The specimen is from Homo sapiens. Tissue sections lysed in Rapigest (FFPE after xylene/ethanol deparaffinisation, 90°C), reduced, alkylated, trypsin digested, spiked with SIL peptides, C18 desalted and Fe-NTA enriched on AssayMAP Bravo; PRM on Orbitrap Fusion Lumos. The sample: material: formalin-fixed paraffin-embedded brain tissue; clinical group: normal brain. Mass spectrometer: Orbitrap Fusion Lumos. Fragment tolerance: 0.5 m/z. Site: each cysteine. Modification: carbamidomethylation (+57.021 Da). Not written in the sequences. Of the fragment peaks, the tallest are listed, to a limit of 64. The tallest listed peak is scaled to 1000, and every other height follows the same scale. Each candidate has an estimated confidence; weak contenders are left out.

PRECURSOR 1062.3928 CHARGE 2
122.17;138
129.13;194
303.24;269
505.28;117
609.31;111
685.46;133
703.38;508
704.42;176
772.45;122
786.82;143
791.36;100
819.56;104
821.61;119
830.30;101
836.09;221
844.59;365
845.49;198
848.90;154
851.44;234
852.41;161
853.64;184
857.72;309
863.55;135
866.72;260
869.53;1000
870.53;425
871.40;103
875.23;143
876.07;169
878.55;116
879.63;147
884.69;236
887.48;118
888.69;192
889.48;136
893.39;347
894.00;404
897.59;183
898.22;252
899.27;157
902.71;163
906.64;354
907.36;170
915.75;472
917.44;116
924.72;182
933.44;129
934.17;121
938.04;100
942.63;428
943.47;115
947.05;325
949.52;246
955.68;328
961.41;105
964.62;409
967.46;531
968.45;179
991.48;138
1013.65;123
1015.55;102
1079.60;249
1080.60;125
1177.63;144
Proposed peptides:
#1 TS(+79.97)S(+79.97)KESS(+79.97)PIPS(+79.97)PTSDRK (confidence 0.20)
#2 T(+79.97)SS(+79.97)KESS(+79.97)PIPS(+79.97)PTSDRK (confidence 0.15)
#3 T(+79.97)S(+79.97)SKESS(+79.97)PIPS(+79.97)PTSDRK (confidence 0.15)
#4 TSS(+79.97)KES(+79.97)S(+79.97)PIPS(+79.97)PTSDRK (confidence 0.10)
The site of the modification is ambiguous.
Neutral mass: 2122.771 Da
Fragment assignments under the best match: 869.53 y8-H3PO4, 967.46 y8, 703.38 y6, 870.53 y8-H3PO4 isotope, 947.05 b7, 303.24 y2, 1079.60 y10-H3PO4, 129.13 y1-H2O, 968.45 y8 isotope, 704.42 y6 isotope, 879.63 y15-H3PO4++, 1177.63 y10, 1013.65 parent-H3PO4++, 772.45 y7-H3PO4, 505.28 y4